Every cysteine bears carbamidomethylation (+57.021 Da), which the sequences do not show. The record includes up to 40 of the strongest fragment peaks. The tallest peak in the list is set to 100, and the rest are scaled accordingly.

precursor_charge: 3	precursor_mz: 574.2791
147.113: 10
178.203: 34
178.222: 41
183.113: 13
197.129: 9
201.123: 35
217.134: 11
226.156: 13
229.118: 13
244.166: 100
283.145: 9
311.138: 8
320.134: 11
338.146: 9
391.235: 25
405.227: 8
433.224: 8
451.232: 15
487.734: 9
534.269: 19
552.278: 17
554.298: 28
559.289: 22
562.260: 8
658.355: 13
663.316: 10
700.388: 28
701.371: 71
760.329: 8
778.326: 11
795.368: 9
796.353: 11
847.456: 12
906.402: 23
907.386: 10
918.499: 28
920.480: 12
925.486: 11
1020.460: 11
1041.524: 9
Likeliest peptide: EAHLTEDQ[Ammonia-loss]IFYFPK
Confidence in the match: 0.70
Close rivals: -
Measured neutral mass: 1719.815 Da
Labelled peaks:
147.113: 10 <y1>
178.203: 34 <unassigned>
178.222: 41 <unassigned>
183.113: 13 <unassigned>
197.129: 9 <unassigned>
201.123: 35 <unassigned>
217.134: 11 <unassigned>
226.156: 13 <y2-H2O>
229.118: 13 <unassigned>
244.166: 100 <y2>
283.145: 9 <internal FY-CO>
311.138: 8 <internal FY>
320.134: 11 <b3-H2O>
338.146: 9 <b3>
391.235: 25 <y3>
405.227: 8 <unassigned>
433.224: 8 <b4-H2O>
451.232: 15 <b4>
487.734: 9 <unassigned>
534.269: 19 <b5-H2O>
552.278: 17 <b5>
554.298: 28 <y4>
559.289: 22 <unassigned>
562.260: 8 <unassigned>
658.355: 13 <unassigned>
663.316: 10 <b6-H2O>
700.388: 28 <unassigned>
701.371: 71 <y5>
760.329: 8 <unassigned>
778.326: 11 <b7-H2O>
795.368: 9 <unassigned>
796.353: 11 <b7>
847.456: 12 <unassigned>
906.402: 23 <unassigned>
907.386: 10 <b8>
918.499: 28 <unassigned>
920.480: 12 <unassigned>
925.486: 11 <y7>
1020.460: 11 <b9>
1041.524: 9 <unassigned>

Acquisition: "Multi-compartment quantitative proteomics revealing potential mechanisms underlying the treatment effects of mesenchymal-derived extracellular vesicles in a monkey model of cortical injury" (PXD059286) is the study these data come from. The biological material was derived from Macaca mulatta. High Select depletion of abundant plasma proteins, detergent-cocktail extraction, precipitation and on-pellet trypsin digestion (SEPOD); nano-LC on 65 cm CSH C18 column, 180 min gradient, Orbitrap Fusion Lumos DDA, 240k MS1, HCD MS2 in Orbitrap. The enzyme used for digestion was trypsin. The measurements used Orbitrap Fusion Lumos as the mass spectrometer and HCD for fragmentation.